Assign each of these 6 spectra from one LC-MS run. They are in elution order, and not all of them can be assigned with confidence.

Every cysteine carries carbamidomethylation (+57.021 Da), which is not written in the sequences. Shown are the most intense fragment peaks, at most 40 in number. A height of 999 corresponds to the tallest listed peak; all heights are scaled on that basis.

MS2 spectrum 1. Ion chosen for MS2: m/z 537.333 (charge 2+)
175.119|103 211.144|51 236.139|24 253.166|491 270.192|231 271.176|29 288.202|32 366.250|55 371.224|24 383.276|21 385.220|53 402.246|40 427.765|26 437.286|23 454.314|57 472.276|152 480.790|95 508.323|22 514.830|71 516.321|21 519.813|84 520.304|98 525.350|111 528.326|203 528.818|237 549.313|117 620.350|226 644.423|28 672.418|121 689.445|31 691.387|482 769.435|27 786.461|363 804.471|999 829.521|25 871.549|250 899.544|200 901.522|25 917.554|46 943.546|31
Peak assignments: [(175.119, "y1"), (288.202, "y2"), (402.246, "y3"), (549.313, "y4"), (620.350, "y5"), (691.387, "y6"), (804.471, "y7"), (480.790, "y8++"), (270.192, "b2"), (383.276, "b3"), (454.314, "b4"), (525.350, "b5"), (672.418, "b6"), (786.461, "b7"), (899.544, "b8"), (271.176, "y2-NH3"), (385.220, "y3-NH3"), (943.546, "y8-NH3"), (472.276, "y8-NH3++"), (253.166, "b2-NH3"), (366.250, "b3-NH3"), (437.286, "b4-NH3"), (508.323, "b5-NH3"), (769.435, "b7-NH3"), (644.423, "a6"), (871.549, "a8"), (528.326, "prec-H2O++"), (528.818, "prec-NH3++")]
ID: LRIAAFNIR
Confidence in the match: 99%
Share of listed intensity explained: 90%
Specificity: one end was not made by the enzyme

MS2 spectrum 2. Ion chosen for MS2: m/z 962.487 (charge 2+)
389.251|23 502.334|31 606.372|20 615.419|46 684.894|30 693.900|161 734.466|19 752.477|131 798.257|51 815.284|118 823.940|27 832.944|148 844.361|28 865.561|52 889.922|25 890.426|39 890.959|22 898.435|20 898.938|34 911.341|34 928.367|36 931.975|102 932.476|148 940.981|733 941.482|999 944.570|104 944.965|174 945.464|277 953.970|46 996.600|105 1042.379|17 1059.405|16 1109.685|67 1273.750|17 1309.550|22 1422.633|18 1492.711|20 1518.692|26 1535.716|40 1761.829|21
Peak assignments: [(389.251, "y3"), (502.334, "y4"), (615.419, "y5"), (752.477, "y6"), (865.561, "y7"), (996.600, "y8"), (1109.685, "y9"), (693.900, "y11++"), (832.944, "y13++"), (815.284, "b6"), (928.367, "b7"), (1059.405, "b8"), (1309.550, "b10"), (1422.633, "b11"), (1535.716, "b12"), (823.940, "y13-H2O++"), (798.257, "b6-NH3"), (911.341, "b7-NH3"), (1042.379, "b8-NH3"), (1518.692, "b12-NH3"), (953.970, "prec-NH3++")]
ID: [Carbamyl]-TDYDNYIMIHLINKK
Confidence in the match: 70%
Alternative assignments: something else (30%)

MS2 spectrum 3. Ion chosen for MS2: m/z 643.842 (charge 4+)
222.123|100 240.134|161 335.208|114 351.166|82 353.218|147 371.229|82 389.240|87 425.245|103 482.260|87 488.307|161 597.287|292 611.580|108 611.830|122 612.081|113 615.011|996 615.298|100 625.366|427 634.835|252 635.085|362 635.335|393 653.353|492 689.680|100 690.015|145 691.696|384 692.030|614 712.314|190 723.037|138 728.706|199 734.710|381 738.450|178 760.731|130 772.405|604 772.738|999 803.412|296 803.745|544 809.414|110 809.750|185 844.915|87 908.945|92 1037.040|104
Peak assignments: [(389.240, "y3"), (488.307, "y4"), (625.366, "y5"), (738.450, "y6"), (615.011, "y15+++"), (653.353, "y16+++"), (1037.040, "y17++"), (691.696, "y17+++"), (734.710, "y18+++"), (772.405, "y19+++"), (611.580, "y20++++"), (371.229, "b3"), (615.298, "b5"), (728.706, "b18+++"), (809.414, "b20+++"), (425.245, "y7-NH3++"), (240.134, "b2-H2O"), (353.218, "b3-H2O"), (482.260, "b4-H2O"), (597.287, "b5-H2O"), (712.314, "b6-H2O"), (844.915, "b14-H2O++"), (908.945, "b15-H2O++"), (611.830, "y20++++ isotope"), (612.081, "y20++++ 2nd isotope"), (692.030, "y17+++ isotope"), (772.738, "y19+++ isotope"), (809.750, "b20+++ isotope")]
ID: EKIEDN[Deamidated]GNFRLFLEQIHVLEK
Confidence in the match: 80%
Alternative assignments: EKIEDNGN[Deamidated]FRLFLEQIHVLEK (5%)

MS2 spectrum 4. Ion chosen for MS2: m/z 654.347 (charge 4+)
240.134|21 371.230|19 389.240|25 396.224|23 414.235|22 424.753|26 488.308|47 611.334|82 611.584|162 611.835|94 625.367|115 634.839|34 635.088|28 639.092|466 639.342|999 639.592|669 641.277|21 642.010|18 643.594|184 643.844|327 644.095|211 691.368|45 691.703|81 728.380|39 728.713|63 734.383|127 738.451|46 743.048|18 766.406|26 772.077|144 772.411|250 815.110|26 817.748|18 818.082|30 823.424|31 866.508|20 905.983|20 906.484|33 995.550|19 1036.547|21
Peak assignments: [(389.240, "y3"), (488.308, "y4"), (625.367, "y5"), (738.451, "y6"), (866.508, "y7"), (995.550, "y8"), (1036.547, "y17++"), (691.368, "y17+++"), (734.383, "y18+++"), (772.077, "y19+++"), (611.334, "y20++++"), (414.235, "b3"), (823.424, "b20+++"), (371.230, "y3-H2O"), (424.753, "y7-H2O++"), (396.224, "b3-H2O"), (641.277, "b5-NH3"), (611.584, "y20++++ isotope"), (611.835, "y20++++ 2nd isotope"), (691.703, "y17+++ isotope"), (772.411, "y19+++ isotope")]
ID: [Carbamyl]-EKIEDNGNFRLFLEQIHVLEK
Confidence in the match: 60%
Alternative assignments: something else (40%)

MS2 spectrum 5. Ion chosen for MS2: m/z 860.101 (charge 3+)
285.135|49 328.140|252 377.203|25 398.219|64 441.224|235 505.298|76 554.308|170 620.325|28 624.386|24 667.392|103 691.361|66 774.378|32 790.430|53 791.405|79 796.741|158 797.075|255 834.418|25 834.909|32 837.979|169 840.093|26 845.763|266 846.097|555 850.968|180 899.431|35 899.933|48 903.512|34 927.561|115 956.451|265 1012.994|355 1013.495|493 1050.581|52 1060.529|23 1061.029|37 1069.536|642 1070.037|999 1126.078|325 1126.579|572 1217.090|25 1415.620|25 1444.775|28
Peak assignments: [(377.203, "y3"), (505.298, "y4"), (620.325, "y5"), (691.361, "y6"), (790.430, "y7"), (903.512, "y8"), (1050.581, "y9"), (834.909, "y14++"), (899.431, "y15++"), (956.451, "y16++"), (1012.994, "y17++"), (1069.536, "y18++"), (1126.078, "y19++"), (796.741, "y20+++"), (328.140, "b2"), (441.224, "b3"), (554.308, "b4"), (667.392, "b5"), (1415.620, "b11"), (1060.529, "y18-H2O++"), (1061.029, "y18-NH3++"), (797.075, "y20+++ isotope"), (899.933, "y15++ isotope"), (1013.495, "y17++ isotope"), (1070.037, "y18++ isotope"), (1126.579, "y19++ isotope")]
ID: [Carbamyl]-FHIIINEECSEIFLVADKTEK
Confidence in the match: 70%
Alternative assignments: something else (30%)

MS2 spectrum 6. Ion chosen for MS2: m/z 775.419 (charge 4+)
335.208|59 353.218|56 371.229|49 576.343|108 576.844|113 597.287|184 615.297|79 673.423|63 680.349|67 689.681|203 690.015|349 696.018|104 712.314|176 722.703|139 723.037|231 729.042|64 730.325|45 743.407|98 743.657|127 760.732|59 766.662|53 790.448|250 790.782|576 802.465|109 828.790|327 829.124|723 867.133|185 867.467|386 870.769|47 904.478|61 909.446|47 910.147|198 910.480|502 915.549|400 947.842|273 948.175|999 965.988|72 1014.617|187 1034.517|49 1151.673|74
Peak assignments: [(673.423, "y6"), (802.465, "y7"), (915.549, "y8"), (1014.617, "y9"), (1151.673, "y10"), (576.343, "y10++"), (790.448, "y20+++"), (828.790, "y21+++"), (867.133, "y22+++"), (910.147, "y23+++"), (947.842, "y24+++"), (371.229, "b3"), (615.297, "b5"), (730.325, "b6"), (353.218, "b3-H2O"), (597.287, "b5-H2O"), (712.314, "b6-H2O"), (909.446, "b15-NH3++"), (965.988, "b16-NH3++"), (1034.517, "b17-NH3++"), (576.844, "y10++ isotope"), (790.782, "y20+++ isotope"), (829.124, "y21+++ isotope"), (867.467, "y22+++ isotope"), (910.480, "y23+++ isotope")]
ID: EKIEDN[Deamidated]GNFRLFLEQIHVLENSLVLK
Confidence in the match: 85%
Alternative assignments: something else (15%)
Share of listed intensity explained: 66%

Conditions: Sampled organism(s): Mus musculus. Urinary exosomes from five humanized sickle cell disease (Townes) mice were compared at 2 months (no albuminuria) and 4 months (albuminuria) of age. The aim was to find proteins whose excretion rises with albuminuria as candidate biomarkers of sickle nephropathy. Each sample was run in triplicate with label-free quantitation. Sample conditions: genotype: humanized sickle cell disease (Townes); material: urinary exosomes. Peptides were generated by digestion with trypsin. Instrument: LTQ Orbitrap; fragmentation: CID.